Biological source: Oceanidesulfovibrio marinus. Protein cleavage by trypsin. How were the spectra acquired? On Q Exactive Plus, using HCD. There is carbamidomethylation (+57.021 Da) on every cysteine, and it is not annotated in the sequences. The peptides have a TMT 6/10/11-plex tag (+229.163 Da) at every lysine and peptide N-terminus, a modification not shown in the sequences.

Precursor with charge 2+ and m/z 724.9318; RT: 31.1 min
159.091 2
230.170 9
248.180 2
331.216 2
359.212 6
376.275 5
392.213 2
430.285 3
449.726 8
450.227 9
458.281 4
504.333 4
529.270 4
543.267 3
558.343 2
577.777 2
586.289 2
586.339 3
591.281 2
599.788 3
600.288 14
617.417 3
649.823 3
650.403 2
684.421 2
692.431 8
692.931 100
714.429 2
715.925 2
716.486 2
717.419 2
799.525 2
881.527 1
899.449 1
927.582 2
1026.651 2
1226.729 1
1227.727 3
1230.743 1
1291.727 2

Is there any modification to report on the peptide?
Yes, the peptide carries oxidation on M4.

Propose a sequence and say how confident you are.
  EVQM[Oxidation]VLQK, 99%

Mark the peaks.
230.17 = tag ion | 331.22 = a(1) | 359.21 = b(1) | 376.28 = y(1) | 430.29 = a(2) | 458.28 = b(2) | 504.33 = y(2) | 558.34 = a(3) | 586.34 = b(3) | 617.42 = y(3) | 692.93 = precursor-CH4SO^2+ | 715.93 = precursor-H2O^2+ | 716.49 = y(4) | 799.53 = y(5)-CH4SO | 881.53 = b(6)-CH4SO | 927.58 = y(6)-CH4SO | 1026.65 = y(7)-CH4SO